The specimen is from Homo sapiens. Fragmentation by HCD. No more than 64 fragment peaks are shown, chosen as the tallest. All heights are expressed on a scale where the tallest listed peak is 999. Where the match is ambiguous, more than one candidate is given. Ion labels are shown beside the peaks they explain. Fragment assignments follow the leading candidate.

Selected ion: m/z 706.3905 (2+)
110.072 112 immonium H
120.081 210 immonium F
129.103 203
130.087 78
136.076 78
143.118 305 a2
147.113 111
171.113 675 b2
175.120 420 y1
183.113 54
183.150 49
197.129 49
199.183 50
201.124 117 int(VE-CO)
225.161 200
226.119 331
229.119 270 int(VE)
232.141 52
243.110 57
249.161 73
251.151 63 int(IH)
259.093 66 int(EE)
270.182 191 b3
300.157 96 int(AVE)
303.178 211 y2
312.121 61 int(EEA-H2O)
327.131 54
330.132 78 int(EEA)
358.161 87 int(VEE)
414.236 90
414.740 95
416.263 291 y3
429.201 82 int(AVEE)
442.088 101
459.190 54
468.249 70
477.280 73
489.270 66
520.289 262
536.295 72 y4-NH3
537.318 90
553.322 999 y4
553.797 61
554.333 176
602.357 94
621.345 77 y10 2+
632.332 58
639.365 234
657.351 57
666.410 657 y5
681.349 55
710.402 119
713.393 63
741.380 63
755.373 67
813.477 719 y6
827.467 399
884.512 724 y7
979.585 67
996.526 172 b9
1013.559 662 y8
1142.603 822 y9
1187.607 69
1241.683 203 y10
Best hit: VAVEEAFIHIQR
Match probability: 0.99
Molecular formula: C64H102N18O18 | Protein: Vang-like protein 1 (VANGL1, Q8TAA9) | Protein positions: 363-374 | Protein's organism: Homo sapiens